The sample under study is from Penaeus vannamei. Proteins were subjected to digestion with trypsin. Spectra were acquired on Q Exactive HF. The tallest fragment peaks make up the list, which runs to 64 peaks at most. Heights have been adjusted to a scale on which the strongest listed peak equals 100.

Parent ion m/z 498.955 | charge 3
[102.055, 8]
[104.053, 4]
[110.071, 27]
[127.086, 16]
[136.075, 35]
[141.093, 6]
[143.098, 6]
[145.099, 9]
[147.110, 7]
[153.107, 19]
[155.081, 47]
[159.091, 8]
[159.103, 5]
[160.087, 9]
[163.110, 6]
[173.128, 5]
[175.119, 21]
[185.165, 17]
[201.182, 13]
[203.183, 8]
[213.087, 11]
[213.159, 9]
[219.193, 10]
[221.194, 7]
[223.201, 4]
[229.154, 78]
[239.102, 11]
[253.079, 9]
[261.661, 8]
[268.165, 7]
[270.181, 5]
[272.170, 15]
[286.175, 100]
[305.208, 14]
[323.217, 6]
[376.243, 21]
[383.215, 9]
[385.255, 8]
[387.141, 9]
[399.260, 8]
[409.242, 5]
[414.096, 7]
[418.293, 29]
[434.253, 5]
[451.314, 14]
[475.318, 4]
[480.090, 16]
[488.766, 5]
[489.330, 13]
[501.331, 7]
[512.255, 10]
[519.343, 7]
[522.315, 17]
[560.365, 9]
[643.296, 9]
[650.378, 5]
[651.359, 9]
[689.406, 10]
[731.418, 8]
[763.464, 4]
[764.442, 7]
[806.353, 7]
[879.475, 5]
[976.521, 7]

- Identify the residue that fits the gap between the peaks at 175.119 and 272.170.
  Subtraction gives 97.051, which matches the residue mass of proline (P) (97.053).

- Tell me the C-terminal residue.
  Residue: arginine (R).

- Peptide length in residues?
  Length: 10 residues.

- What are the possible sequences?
    (+304.21)-LTPDLEHLPR (near certain, 99%)

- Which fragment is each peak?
  imm E 102.055 | imm H 110.071 | y1+ 175.119 | y4++ 261.661 | y2+ 272.170 | y3+ 385.255 | b1+ 418.293 | y8++ 488.766 | b2-H2O+ 501.331 | b2+ 519.343 | y4+ 522.315 | y5+ 651.359 | b4+ 731.418 | y6+ 764.442 | y7+ 879.475 | y8+ 976.521

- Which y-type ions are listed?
  y1, y2, y3, y4, y5, y6, y7 and y8.